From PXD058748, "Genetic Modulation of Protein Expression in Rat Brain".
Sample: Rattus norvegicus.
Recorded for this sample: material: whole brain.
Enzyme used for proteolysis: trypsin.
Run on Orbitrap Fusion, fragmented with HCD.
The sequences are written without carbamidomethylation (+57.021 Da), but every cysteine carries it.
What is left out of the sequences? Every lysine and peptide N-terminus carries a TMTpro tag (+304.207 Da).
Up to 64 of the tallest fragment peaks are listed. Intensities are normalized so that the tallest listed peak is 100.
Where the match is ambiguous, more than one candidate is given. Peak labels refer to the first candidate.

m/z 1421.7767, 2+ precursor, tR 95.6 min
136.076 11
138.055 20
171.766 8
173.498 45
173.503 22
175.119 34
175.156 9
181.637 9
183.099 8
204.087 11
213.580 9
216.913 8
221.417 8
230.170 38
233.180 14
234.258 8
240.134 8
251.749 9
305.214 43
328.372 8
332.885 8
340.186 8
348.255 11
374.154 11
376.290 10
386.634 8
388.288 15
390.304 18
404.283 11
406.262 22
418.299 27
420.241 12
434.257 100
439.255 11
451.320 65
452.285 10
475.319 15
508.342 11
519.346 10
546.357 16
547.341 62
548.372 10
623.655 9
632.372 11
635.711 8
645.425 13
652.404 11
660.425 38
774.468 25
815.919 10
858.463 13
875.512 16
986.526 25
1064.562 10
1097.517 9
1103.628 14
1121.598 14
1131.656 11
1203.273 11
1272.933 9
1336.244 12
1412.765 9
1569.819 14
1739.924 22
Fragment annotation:
y(1) 175.119
y(6) 632.372
y(8) 858.463
y(10) 986.526
y(17) 1569.819
y(19) 1739.924
b(1) 434.257
b(2) 547.341
b(3) 660.425
b(4) 774.468
b(5) 875.512
b(7) 1103.628
a(1) 406.262
a(2) 519.346
p-H2O²⁺ 1412.765
int. PEI 340.186
int. PEIV 439.255
cleaved tag 305.214
Suggested sequence: EIINTIDGIGGLGIGEGAPEIVTGSR
Confidence: high, 90%
PTMs: only the fixed ones
Precursor error: -0.7 ppm
Intensity explained: 43%
Bond coverage: 11 of 25
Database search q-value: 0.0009
Protein's organism: Rattus norvegicus
Neutral mass: 2841.539 Da